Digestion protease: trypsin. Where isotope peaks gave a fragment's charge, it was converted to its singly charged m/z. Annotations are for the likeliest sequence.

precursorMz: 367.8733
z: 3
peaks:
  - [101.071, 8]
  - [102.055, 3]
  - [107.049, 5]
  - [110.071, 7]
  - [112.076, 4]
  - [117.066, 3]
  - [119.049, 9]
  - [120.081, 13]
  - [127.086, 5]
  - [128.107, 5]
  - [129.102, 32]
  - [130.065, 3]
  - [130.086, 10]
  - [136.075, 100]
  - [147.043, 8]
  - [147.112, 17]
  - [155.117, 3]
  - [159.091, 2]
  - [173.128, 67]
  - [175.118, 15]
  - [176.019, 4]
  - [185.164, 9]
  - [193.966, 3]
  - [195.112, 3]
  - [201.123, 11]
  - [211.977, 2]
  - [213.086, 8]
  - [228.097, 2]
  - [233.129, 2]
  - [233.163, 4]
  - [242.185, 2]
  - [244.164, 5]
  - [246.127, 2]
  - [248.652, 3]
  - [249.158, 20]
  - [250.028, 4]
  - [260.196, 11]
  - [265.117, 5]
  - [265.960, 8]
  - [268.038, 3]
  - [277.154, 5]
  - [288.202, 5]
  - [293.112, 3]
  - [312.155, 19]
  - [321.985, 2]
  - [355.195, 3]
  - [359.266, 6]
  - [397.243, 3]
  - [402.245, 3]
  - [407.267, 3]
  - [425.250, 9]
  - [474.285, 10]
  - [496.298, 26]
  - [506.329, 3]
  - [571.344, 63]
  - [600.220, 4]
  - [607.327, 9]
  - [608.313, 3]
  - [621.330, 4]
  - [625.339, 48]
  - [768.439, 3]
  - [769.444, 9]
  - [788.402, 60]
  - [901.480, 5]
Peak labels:
m/z 175.118: y1 +R
m/z 288.202: y2 +L
m/z 496.298: y4 +AH
m/z 248.652: y4(2+)
m/z 625.339: y5 +E
m/z 788.402: y6 +Y
m/z 901.480: y7 +I
m/z 201.123: b2 +TV
m/z 607.327: y5-H2O
m/z 608.313: y5-NH3
m/z 173.128: a2
m/z 249.158: internal IY-CO
m/z 265.117: internal YE-CO
m/z 277.154: internal IY
m/z 293.112: internal YE
m/z 102.055: E immonium
m/z 110.071: H immonium
m/z 136.075: Y immonium
Candidate: TVIYEAHLR - high, 99%
Modified residues: none | Chemical formula: C50H80N14O14 | Calculated monoisotopic mass: 1100.5978 Da | Error: +0.2 ppm | Matched intensity: 53% | Bond coverage: 6 of 8 | Observed mass: 1100.598 Da